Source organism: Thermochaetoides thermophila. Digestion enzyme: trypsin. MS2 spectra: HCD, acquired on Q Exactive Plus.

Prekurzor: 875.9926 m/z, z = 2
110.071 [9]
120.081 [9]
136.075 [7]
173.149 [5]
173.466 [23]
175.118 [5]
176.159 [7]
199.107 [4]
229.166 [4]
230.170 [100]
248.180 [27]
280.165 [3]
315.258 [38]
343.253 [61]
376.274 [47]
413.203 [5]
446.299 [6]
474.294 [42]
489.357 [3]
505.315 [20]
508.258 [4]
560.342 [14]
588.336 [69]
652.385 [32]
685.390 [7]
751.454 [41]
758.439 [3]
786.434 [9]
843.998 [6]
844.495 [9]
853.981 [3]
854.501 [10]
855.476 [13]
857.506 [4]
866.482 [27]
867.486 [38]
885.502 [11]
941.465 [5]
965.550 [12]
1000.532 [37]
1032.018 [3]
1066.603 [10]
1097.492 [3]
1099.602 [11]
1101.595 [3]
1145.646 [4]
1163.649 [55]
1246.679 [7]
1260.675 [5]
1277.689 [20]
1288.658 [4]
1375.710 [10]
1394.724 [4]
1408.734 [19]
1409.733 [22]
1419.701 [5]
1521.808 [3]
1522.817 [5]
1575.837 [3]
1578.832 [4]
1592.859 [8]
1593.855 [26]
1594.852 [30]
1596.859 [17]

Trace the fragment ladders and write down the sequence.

The uncharged mass of the precursor at m/z 875.9926 (2+) is 1749.971 Da.

y series, C-terminal end first, starting from the mass of water plus a proton (19.018):
y1 376.274: +357.256 = K(+229.16)
y2 505.315: +129.041 = E
y3 652.385: +147.070 = F
y4 751.454: +99.069 = V
y5 866.482: +115.028 = D
y6 965.550: +99.068 = V
y7 1066.603: +101.053 = T
y8 1163.649: +97.046 = P
y9 1277.689: +114.040 = N
y10 1408.734: +131.045 = M
MH+ - last y ion: 342.24 = L/I with the terminal +229.16

b series from the N-terminal end, starting value H+ (1.007):
b1 343.253: +342.246 = L/I with the terminal +229.16
b2 474.294: +131.041 = M
b3 588.336: +114.042 = N
b4 685.390: +97.054 = P
b5 786.434: +101.044 = T
b6 885.502: +99.068 = V
b7 1000.532: +115.030 = D
b8 1099.602: +99.070 = V
b9 1246.679: +147.077 = F
b10 1375.710: +129.031 = E
How far from the last b ion to MH+ minus water? 357.26 = K(+229.16)

We match the spectrum to (tmt)-IMNPTVDVFEK(tmt), calculated mass 1749.974 Da. These steps cannot tell L from I.

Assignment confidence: almost certain
Assignments: y1+ +K(tmt) (376.274) | y2+ +E (505.315) | y3+ +F (652.385) | y4+ +V (751.454) | y5+ +D (866.482) | y6+ +V (965.550) | y7+ +T (1066.603) | y8+ +P (1163.649) | y9+ +N (1277.689) | y10+ +M (1408.734) | b1+ +(tmt)-I (343.253) | b2+ +M (474.294) | b3+ +N (588.336) | b4+ +P (685.390) | b5+ +T (786.434) | b6+ +V (885.502) | b7+ +D (1000.532) | b8+ +V (1099.602) | b9+ +F (1246.679) | b10+ +E (1375.710) | y8-H2O+ (1145.646) | y9-NH3+ (1260.675) | a1+ (315.258) | a2+ (446.299) | a3+ (560.342) | a5+ (758.439) | a6+ (857.506) | prec-NH3++ (867.486) | int(PT) (199.107) | int(PTVD) (413.203) | imm. F (120.081) | tag ion (230.170) | y10+ M+1 (1409.733)